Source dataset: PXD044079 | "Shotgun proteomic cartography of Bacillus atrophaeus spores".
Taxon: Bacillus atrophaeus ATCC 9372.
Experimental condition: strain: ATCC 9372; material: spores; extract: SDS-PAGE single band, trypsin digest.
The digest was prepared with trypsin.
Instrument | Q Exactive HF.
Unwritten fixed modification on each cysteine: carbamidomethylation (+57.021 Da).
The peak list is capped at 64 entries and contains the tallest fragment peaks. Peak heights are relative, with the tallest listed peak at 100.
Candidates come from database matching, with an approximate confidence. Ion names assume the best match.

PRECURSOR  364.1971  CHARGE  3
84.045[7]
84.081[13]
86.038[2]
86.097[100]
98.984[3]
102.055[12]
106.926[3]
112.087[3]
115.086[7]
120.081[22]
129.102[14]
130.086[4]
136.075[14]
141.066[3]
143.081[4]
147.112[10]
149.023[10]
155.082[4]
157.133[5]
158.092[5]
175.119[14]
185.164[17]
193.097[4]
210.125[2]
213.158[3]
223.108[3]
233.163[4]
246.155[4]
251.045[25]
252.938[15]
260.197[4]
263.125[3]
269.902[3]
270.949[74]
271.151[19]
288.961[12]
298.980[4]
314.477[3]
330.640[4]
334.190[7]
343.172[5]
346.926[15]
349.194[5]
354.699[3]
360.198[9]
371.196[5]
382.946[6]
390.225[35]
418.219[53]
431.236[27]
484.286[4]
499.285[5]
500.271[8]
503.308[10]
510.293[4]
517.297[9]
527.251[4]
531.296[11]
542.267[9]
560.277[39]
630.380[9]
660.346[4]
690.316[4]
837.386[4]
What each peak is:
84.045 → imm E-H2O
86.097 → imm L/I
102.055 → imm E
112.087 → imm R-NH3
120.081 → imm F
158.092 → y1-NH3
175.119 → y1
246.155 → y2
271.151 → b2
343.172 → y3-NH3
360.198 → y3
390.225 → a3
418.219 → b3
431.236 → y4
542.267 → y5-H2O
560.277 → y5
660.346 → b5
Potential peptides:
1. RNFIEANAR | 0.99
Modifications: none | Precursor error: +1.4 ppm | Share of listed intensity explained: 49% | Source protein: DNA gyrase subunit B (gyrB, A0ABN3ZGD7) | Protein positions: 623-631 | Neutral mass: 1089.569 Da | Order not shown by the fragments: R1-N2